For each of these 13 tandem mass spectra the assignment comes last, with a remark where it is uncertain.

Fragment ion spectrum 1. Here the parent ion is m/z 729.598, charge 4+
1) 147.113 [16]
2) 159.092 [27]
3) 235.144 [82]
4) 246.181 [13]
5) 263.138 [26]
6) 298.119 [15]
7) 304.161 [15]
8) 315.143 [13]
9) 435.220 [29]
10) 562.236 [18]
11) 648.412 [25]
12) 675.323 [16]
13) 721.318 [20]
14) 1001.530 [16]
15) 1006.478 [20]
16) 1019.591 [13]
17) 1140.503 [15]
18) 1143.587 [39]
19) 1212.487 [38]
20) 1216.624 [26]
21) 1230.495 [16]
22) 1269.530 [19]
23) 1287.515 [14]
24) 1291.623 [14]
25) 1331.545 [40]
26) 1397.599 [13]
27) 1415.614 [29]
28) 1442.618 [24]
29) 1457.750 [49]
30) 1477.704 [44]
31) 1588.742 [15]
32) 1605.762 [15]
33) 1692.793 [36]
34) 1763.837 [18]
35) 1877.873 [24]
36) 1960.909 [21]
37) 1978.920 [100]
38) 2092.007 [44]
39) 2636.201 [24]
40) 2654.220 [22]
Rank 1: VYYFNHITNASQWERPSGGSSVGGSSK [90%]
Monoisotopic mass: 2914.3634 Da; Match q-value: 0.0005
Peak identities:
147.11  y1
159.09  Imm-W
235.14  a2
263.14  b2
315.14  int QW
435.22  y5
1006.48  y12
1291.62  y14
1477.70  y15
1588.74  y16-NH3
1605.76  y16
1692.79  y17
1763.84  y18
1877.87  y19
1960.91  y20-H2O
1978.92  y20
2092.01  y21
2636.20  y25-NH3

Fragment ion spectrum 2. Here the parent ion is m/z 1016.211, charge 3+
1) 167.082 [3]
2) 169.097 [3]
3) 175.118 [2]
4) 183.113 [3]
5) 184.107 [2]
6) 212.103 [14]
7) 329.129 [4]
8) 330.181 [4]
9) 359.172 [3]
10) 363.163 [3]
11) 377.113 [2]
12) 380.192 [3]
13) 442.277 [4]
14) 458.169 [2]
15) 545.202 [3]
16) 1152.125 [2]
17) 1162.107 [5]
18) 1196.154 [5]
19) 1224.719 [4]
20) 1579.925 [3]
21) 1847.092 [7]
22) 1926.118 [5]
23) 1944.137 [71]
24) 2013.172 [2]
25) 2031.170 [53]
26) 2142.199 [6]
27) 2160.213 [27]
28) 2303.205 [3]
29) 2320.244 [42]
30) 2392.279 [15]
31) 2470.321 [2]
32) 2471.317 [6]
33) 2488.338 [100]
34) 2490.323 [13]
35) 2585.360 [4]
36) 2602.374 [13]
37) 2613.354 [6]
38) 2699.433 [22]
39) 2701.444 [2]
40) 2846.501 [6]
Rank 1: VTFPNPAC[Carbamidomethyl]ESPPAVLLEVQGTLQRPLGR [99%]
Monoisotopic mass: 3045.6070 Da; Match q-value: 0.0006; Protein's organism: Cricetulus griseus
Peak identities:
169.10  int PA
175.12  y1
183.11  b2-H2O
184.11  int PN-CO
212.10  int PN
329.13  int PAC[Carbamidomethyl]
330.18  b3-H2O
359.17  int FPN
377.11  int C[Carbamidomethyl]ES
380.19  int PNPA
442.28  y4
458.17  int PAC[Carbamidomethyl]E
545.20  int PAC[Carbamidomethyl]ES
1196.15  y22++
1224.72  y11
1579.93  y14
1847.09  y17
1926.12  y18-H2O
1944.14  y18
2013.17  y19-H2O
2031.17  y19
2142.20  y20-H2O
2160.21  y20
2320.24  y21
2470.32  y23-H2O
2471.32  y23-NH3
2488.34  y23
2585.36  y24-NH3
2602.37  y24
2699.43  y25
2846.50  y26

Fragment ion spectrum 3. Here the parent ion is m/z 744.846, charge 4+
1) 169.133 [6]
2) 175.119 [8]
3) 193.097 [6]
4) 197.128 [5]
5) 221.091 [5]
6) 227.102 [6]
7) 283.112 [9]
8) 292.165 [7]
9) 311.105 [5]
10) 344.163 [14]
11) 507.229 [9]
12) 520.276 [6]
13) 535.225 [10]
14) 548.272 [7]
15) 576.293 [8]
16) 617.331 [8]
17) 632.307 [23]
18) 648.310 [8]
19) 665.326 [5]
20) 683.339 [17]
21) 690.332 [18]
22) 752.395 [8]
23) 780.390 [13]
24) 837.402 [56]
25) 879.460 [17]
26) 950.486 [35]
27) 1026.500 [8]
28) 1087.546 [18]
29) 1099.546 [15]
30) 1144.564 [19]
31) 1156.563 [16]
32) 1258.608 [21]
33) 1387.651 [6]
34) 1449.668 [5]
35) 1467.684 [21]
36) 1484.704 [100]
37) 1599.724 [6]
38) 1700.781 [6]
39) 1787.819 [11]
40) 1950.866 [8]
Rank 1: YKVEYPVM[Oxidation]YSTDPENGHIFNC[Carbamidomethyl]IQR [99%]
Monoisotopic mass: 2975.3582 Da; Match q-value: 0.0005; Protein's organism: Cricetulus griseus
Peak identities:
169.13  int PV-CO
175.12  y1
197.13  int PV
227.10  int PE
283.11  int M[Oxidation]Y-CO
292.17  b2
311.11  int M[Oxidation]Y
344.16  int PVM[Oxidation]
507.23  int YPVM[Oxidation]
520.28  b4
535.23  int PENGH
576.29  y4
648.31  int PENGHI
665.33  b5-H2O
683.34  b5
690.33  y5
752.40  a6
780.39  b6
837.40  y6
879.46  b7
950.49  y7
1026.50  b8
1087.55  y8
1144.56  y9
1258.61  y10
1387.65  y11
1467.68  y12-NH3
1484.70  y12
1599.72  y13
1700.78  y14
1787.82  y15
1950.87  y16

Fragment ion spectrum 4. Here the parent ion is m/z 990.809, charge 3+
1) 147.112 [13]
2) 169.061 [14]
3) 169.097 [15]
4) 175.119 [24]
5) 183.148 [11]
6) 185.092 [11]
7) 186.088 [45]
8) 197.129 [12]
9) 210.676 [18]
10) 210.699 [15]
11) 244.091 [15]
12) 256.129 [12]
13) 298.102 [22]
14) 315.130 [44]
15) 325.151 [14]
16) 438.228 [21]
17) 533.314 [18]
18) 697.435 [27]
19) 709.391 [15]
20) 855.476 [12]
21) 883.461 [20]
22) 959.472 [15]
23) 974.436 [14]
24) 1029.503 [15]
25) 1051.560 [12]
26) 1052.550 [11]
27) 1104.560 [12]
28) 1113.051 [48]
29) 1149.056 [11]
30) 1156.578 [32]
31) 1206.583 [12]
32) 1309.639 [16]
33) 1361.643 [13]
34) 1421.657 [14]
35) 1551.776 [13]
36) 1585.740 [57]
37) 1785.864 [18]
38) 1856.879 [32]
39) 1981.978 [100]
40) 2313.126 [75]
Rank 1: ANEMNVSPASLASLFEEEFKQDMAALK [90%]
Monoisotopic mass: 2969.4151 Da; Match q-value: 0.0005; Protein's organism: Cricetulus griseus
Peak identities:
147.11  y1
169.06  b2-NH3
169.10  int PA
185.09  int SP
186.09  b2
244.09  int NE
256.13  int SPA
298.10  b3-NH3
315.13  b3
533.31  y5
1051.56  y9
1104.56  y20-NH3++
1113.05  y20++
1156.58  y21++
1309.64  y11
1421.66  y12-NH3
1585.74  y13
1785.86  y15
1856.88  y16

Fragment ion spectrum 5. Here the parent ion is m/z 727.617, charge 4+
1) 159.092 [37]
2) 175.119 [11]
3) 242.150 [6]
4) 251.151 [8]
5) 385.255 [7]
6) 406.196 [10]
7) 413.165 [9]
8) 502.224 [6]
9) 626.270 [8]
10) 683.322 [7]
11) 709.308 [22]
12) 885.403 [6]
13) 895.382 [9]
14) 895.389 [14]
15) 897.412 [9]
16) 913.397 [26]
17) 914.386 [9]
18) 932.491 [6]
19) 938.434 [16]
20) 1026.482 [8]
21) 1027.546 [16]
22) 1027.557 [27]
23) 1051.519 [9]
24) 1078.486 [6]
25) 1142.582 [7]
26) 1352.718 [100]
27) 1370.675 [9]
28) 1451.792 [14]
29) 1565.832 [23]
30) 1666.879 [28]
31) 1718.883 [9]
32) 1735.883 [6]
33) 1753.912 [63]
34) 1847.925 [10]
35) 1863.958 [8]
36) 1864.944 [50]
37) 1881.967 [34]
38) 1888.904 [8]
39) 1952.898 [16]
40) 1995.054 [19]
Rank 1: HLC[Carbamidomethyl]TNTWIQSTNVPIDVEEERPIR [99%]
Monoisotopic mass: 2906.4345 Da; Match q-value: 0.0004
Peak identities:
159.09  Imm-W
175.12  y1
242.15  int IQ
251.15  b2
385.26  y3
626.27  b5
683.32  int PIDVEE
709.31  b6-H2O
885.40  a7
895.39  b7-H2O
913.40  b7
932.49  y16-H2O++
1026.48  b8
1027.56  y8
1142.58  y9
1352.72  y11
1451.79  y12
1565.83  y13
1666.88  y14
1753.91  y15
1863.96  y16-H2O
1864.94  y16-NH3
1881.97  y16
1995.05  y17

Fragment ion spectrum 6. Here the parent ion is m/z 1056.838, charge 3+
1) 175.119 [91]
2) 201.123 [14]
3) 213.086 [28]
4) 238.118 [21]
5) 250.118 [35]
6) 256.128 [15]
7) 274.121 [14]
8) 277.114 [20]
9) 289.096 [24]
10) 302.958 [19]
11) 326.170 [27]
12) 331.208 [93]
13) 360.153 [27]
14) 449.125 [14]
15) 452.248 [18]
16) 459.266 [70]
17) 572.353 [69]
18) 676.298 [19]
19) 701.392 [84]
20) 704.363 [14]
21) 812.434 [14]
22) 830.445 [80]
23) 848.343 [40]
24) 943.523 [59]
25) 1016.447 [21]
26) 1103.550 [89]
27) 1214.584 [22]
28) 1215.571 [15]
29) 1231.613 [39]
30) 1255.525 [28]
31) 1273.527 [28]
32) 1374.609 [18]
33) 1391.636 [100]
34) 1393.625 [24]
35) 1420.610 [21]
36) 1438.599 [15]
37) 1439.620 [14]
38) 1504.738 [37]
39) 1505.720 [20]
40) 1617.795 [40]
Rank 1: LSDC[Carbamidomethyl]SLGDPASTSFILLC[Carbamidomethyl]QC[Carbamidomethyl]LEELQGVR [99%]
Monoisotopic mass: 3167.4937 Da; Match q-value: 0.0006
Peak identities:
175.12  y1
201.12  b2
213.09  int DP
238.12  int PAS-H2O
256.13  int PAS
274.12  int LC[Carbamidomethyl]
289.10  int C[Carbamidomethyl]Q
331.21  y3
449.13  int C[Carbamidomethyl]QC[Carbamidomethyl]
459.27  y4
572.35  y5
676.30  b6
701.39  y6
812.43  y7-H2O
830.45  y7
848.34  b8
943.52  y8
1016.45  b10
1103.55  y9
1214.58  y10-NH3
1231.61  y10
1273.53  b13-H2O
1374.61  y11-NH3
1391.64  y11
1420.61  b14-H2O
1438.60  b14
1504.74  y12
1617.80  y13

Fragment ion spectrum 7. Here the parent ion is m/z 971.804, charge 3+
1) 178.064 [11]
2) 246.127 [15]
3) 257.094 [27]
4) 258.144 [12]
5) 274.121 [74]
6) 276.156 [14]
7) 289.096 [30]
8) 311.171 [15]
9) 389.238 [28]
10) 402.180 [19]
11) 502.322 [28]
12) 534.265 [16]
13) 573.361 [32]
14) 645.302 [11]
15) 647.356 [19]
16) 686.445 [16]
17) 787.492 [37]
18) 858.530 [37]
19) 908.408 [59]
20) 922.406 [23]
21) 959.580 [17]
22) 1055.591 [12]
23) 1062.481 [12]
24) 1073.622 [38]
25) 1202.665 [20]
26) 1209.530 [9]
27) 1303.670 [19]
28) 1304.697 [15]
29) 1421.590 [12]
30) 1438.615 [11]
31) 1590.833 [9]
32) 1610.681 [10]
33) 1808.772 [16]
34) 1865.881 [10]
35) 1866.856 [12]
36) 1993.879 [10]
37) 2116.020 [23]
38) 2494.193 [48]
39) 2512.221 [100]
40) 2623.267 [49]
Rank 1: LC[Carbamidomethyl]QPEGIHIC[Carbamidomethyl]DGTETENTATLALLEK [99%]
Monoisotopic mass: 2912.3896 Da; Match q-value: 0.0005
Peak identities:
246.13  a2
258.14  y2-H2O
274.12  b2
276.16  y2
289.10  int C[Carbamidomethyl]Q
389.24  y3
402.18  b3
502.32  y4
534.27  int PEGIH
573.36  y5
647.36  int PEGIHI
686.45  y6
787.49  y7
858.53  y8
959.58  y9
1073.62  y10
1202.67  y11
1590.83  y15
1610.68  b14
1865.88  y17
2116.02  y19
2494.19  y23-H2O
2512.22  y23
2623.27  y24-NH3

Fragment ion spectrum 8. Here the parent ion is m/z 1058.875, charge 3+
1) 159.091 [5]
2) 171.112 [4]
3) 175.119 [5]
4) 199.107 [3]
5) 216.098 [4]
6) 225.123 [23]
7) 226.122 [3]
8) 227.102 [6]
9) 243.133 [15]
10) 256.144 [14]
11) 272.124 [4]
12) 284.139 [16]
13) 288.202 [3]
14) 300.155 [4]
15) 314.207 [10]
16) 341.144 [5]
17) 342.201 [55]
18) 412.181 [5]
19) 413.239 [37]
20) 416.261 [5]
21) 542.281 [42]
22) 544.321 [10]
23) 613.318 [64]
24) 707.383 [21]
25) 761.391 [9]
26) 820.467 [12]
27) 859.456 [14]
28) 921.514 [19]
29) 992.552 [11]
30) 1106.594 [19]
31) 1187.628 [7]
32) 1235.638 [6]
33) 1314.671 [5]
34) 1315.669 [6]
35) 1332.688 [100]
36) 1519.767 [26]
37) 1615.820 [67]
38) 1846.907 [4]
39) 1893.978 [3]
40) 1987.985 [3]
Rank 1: [Acetyl]-SLVAEAFVSQIAATEPWPENATLYQQLR [99%]
Monoisotopic mass: 3173.6033 Da; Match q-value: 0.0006
Peak identities:
159.09  Imm-W
171.11  int VA
175.12  y1
199.11  int EP-CO
216.10  int SQ
225.12  b2-H2O
227.10  int EP
243.13  b2
256.14  int PW-CO
272.12  int AEA
284.14  int PW
288.20  y2
300.16  int VAE
314.21  a3
341.14  int PEN
342.20  b3
412.18  int PENA
413.24  b4
416.26  y3
542.28  b5
544.32  y4
613.32  b6
707.38  y5
820.47  y6
859.46  b8
921.51  y7
992.55  y8
1106.59  y9
1187.63  b11
1235.64  y10
1314.67  y11-H2O
1315.67  y11-NH3
1332.69  y11
1615.82  y13
1987.99  y17

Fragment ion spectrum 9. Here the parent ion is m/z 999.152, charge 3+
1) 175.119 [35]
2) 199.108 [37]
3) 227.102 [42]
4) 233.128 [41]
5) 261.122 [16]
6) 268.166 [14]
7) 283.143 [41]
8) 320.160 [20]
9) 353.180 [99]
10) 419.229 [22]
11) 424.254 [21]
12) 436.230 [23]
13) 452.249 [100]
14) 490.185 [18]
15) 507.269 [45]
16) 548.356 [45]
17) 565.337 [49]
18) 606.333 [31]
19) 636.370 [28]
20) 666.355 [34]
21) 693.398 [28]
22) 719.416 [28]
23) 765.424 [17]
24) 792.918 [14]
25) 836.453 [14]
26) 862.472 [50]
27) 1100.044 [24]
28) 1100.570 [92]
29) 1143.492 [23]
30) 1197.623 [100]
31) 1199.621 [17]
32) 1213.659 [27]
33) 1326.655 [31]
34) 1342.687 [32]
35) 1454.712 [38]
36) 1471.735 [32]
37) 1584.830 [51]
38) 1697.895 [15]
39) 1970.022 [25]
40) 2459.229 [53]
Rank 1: YFPEPYNDSNAILEEITHAQDLFLR [99%]
Monoisotopic mass: 2994.4400 Da; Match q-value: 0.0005; Protein's organism: Cricetulus griseus
Peak identities:
175.12  y1
283.14  a2
548.36  y4
792.92  y13++
862.47  y7
1100.04  y19++
1100.57  y9
1213.66  y10
1342.69  y11
1454.71  y12-NH3
1471.74  y12
1584.83  y13
1697.90  y14
1970.02  y17
2459.23  y21

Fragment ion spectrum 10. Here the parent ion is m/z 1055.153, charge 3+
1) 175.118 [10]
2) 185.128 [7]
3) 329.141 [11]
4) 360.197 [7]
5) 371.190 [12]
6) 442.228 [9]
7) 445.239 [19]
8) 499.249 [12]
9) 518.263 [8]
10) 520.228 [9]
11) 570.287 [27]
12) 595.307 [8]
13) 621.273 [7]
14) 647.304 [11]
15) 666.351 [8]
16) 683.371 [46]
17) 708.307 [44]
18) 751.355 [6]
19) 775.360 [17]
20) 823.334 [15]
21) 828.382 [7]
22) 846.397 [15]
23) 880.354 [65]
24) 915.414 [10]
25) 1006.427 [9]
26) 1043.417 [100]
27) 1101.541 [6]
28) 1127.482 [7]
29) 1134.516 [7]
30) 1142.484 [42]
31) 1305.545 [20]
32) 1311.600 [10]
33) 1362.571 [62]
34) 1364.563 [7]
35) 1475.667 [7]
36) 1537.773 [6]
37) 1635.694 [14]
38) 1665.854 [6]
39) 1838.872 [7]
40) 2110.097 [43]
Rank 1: ALADAQIPYSAVEQAC[Carbamidomethyl]IGYVYGDSTC[Carbamidomethyl]GQR [99%]
Monoisotopic mass: 3162.4386 Da; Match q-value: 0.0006; Protein's organism: Cricetulus griseus
Peak identities:
175.12  y1
185.13  b2
360.20  y3
371.19  b4
442.23  b5
520.23  y4
570.29  b6
621.27  y5
647.30  int PYSAVE
683.37  b7
708.31  y6
823.33  y7
880.35  y8
1043.42  y9
1142.48  y10
1305.55  y11
1362.57  y12
1635.69  y14

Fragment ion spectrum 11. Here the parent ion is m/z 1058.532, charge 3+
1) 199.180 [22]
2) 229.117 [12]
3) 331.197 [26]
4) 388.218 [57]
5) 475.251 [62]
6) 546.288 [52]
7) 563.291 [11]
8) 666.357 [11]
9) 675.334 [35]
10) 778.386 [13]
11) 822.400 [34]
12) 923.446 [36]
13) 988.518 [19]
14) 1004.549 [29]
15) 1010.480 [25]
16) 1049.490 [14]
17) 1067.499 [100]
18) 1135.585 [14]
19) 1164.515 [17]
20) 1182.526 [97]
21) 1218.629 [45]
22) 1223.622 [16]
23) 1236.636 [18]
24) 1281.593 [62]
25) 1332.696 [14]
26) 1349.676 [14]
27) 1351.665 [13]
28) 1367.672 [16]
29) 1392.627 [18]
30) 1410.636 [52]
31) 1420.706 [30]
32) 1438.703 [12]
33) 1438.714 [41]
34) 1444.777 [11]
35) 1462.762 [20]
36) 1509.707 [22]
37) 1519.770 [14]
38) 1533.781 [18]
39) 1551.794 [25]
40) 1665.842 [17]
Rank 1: LISQTGPVHAPIFTMAVEVDGSTFEASGPSK [90%]
Monoisotopic mass: 3172.5751 Da; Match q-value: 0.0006
Peak identities:
199.18  a2
229.12  int VE
331.20  y3
388.22  y4
475.25  y5
546.29  y6
675.33  y7
822.40  y8
923.45  y9
1004.55  b10
1010.48  y10
1049.49  y11-H2O
1067.50  y11
1164.52  y12-H2O
1182.53  y12
1281.59  y13
1392.63  y14-H2O
1410.64  y14
1509.71  y15

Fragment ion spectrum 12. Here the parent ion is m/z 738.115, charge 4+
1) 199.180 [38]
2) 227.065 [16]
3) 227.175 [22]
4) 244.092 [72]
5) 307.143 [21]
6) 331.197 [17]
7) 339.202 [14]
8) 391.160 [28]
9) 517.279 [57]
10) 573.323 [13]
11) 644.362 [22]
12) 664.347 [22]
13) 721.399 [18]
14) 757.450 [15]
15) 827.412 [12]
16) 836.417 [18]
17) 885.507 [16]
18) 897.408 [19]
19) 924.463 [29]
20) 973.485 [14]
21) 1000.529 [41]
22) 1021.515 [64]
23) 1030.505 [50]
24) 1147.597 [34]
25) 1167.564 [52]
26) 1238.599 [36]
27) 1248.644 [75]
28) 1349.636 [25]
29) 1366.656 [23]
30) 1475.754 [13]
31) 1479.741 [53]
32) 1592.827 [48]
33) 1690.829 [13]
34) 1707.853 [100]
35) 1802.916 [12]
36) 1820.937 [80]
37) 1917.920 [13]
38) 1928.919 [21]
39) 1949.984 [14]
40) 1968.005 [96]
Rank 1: EKPQIIC[Carbamidomethyl]YPEAGHYIEPPYFPLC[Carbamidomethyl]K [90%]
Monoisotopic mass: 2948.4241 Da; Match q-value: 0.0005
Peak identities:
307.14  y2
517.28  y4
664.35  y5
827.41  y6
924.46  y7
1021.52  y8
1917.92  y16
1928.92  b16

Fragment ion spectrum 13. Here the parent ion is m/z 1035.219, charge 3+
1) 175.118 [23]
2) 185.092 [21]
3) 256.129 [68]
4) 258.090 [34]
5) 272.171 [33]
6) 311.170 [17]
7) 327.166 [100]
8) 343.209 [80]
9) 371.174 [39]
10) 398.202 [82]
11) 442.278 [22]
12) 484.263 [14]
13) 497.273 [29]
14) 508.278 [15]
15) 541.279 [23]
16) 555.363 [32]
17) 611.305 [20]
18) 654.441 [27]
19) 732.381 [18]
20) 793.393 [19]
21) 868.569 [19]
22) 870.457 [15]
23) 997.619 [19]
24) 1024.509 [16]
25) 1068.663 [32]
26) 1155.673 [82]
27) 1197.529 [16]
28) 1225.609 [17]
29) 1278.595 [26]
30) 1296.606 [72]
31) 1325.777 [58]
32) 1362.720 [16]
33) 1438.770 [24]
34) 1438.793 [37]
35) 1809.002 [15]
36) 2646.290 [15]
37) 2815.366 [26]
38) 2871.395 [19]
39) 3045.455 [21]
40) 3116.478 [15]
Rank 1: VPLPGTSC[Carbamidomethyl]LASASITPLPMNLLDSLTVHAK [60%]
Peak identities:
870.46  y8
1438.77  y13

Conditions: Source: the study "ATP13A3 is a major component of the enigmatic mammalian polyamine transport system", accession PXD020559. The biological source of the sample is Cricetulus griseus. The study asks why mutant Chinese hamster ovary cells (CHO-MG) take up less polyamine and resist the polyamine synthesis inhibitor MGBG. Label-free membrane proteomics compared four biological replicates each of wild-type CHO and CHO-MG cells, alongside genome sequencing and knockdown or complementation of ATP13A3. Digestion protease: trypsin. Data were collected on Q Exactive HF. Processing: isotope clusters collapsed and converted to charge 1; other peaks left as measured.